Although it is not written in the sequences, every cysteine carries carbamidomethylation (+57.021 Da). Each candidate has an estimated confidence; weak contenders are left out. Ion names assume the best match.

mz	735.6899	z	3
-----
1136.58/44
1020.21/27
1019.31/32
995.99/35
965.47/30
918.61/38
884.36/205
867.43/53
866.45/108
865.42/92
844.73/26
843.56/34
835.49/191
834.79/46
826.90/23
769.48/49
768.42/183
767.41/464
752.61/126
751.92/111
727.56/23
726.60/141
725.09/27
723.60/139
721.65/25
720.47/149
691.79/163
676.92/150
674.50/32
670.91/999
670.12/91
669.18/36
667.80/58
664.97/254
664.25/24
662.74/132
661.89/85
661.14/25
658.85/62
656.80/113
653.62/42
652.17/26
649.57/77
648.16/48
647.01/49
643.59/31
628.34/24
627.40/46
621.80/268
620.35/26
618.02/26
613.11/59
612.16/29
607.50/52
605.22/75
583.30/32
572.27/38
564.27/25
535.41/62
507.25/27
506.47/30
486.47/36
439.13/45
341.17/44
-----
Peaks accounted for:
ion	m/z
y5	583.30
y7	767.41
y8	866.45
y11	1136.58
y12(2+)	647.01
y14(2+)	751.92
y15(2+)	835.49
y16(2+)	884.36
b3	439.13
y17-98(2+)	918.61
b3-98	341.17
b5-98	605.22
b11(2+) or y6	670.12
y8+i	867.43
Peptide: DRS(ph)PS(ph)PLRGNVVPSPLPTR (almost certain)
Mods: phosphorylation on S3 and phosphorylation on S5; Molecular formula: C88H151N29O33P2; Calculated monoisotopic mass: 2204.0504 Da; Share of listed intensity explained: 26%; Cleavages seen: 8 of 18; From protein: Calcium-regulated heat stable protein 1 (Carhsp1, Q9CR86); Species: Mus musculus; Neutral mass: 2204.048 Da; Order not fixed by the main ion series: D1-S3, P6-L7, G9-V11, P13-S14, P15-R19

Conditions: The biological material was derived from Mus musculus. The sample: strain: JAWS II; extract: TiO2 phosphopeptide enrichment. The spectra were recorded on LTQ Orbitrap Elite. Fragment m/z values are accurate only to about 0.5.